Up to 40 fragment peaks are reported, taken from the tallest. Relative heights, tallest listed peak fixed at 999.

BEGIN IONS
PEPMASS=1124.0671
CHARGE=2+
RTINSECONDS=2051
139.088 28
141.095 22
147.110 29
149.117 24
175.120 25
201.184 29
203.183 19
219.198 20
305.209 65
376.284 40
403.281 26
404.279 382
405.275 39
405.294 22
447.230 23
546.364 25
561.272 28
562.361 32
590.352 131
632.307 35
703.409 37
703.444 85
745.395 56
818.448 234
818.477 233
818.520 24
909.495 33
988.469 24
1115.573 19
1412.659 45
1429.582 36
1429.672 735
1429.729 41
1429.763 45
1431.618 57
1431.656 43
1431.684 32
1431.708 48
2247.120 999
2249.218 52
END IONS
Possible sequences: {"[+304.2054]-VWLDPNETNEIANANSR": "secure, 99%"}
Modified residues: an iTRAQ 8-plex tag on the N-terminus; Chemical formula: C89[13C]7H151N28[15N]O33; Precursor error: -1.7 ppm; Explained intensity: 74%; Bonds covered: 10 of 16; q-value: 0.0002; Protein: Ribosomal protein L19 (RPL19, A0ABI8AFF1); Location: 42-58; Measured neutral mass: 2246.120 Da
Peak assignments: y1 at 175.120; a1 at 376.284; b1 at 404.279; y4 at 447.230; y5 at 561.272; a2 at 562.361; b2 at 590.352; y6 at 632.307; b3 at 703.444; y7 at 745.395; b4 at 818.477; y9 at 988.469; prec-NH3^2 at 1115.573; y13-NH3 at 1412.659; y13 at 1429.672; prec at 2247.120

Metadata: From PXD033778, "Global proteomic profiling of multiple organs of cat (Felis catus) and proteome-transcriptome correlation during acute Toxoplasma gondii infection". The sample comes from Felis catus. Sample details: time: 7 days post-infection. Enzyme: trypsin. Acquisition was done on TripleTOF 5600.